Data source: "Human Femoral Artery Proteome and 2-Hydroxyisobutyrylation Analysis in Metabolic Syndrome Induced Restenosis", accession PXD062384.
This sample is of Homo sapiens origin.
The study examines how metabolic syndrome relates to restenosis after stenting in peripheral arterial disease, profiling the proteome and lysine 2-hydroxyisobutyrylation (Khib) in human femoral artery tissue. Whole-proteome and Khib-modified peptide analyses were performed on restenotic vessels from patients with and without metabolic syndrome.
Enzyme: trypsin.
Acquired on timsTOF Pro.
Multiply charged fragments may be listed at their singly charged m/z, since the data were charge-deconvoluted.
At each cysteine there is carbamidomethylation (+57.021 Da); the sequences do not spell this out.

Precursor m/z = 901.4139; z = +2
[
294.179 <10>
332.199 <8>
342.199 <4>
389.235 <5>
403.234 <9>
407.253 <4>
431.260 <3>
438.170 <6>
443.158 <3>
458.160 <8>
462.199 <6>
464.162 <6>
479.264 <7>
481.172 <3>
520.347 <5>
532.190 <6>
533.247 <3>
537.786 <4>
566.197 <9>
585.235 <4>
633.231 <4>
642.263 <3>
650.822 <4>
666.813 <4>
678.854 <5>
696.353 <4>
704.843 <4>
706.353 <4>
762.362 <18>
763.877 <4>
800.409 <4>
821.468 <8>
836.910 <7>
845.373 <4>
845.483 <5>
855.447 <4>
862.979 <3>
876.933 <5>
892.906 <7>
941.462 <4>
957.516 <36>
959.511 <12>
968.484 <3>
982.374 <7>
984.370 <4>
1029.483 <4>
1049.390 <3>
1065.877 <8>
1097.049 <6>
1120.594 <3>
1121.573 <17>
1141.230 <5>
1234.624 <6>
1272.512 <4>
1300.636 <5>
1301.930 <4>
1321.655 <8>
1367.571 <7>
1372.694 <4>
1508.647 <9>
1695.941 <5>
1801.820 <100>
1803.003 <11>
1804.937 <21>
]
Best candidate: MFDSSNYHGQDLLFK
Match confidence: near certain
Mods: none
Formula: C81H116N20O25S
Calculated mass: 1800.8141 Da
Error: -0.5 ppm
Cleavages seen: 9 of 14
Stretches of unproven order: M1-F2, G9-D11, F14-K15
What each peak is: 294.179 = y2, 520.347 = y4, 957.516 = y8, 479.264 = y8^2+, 1120.594 = y9, 1234.624 = y10, 1321.655 = y11, 704.843 = y12^2+, 762.362 = y13^2+, 481.172 = b4, 982.374 = b8, 1508.647 = b13, 633.231 = b11-NH3^2+, 892.906 = parent-NH3^2+, 1801.820 = parent, 438.170 = HGQD internal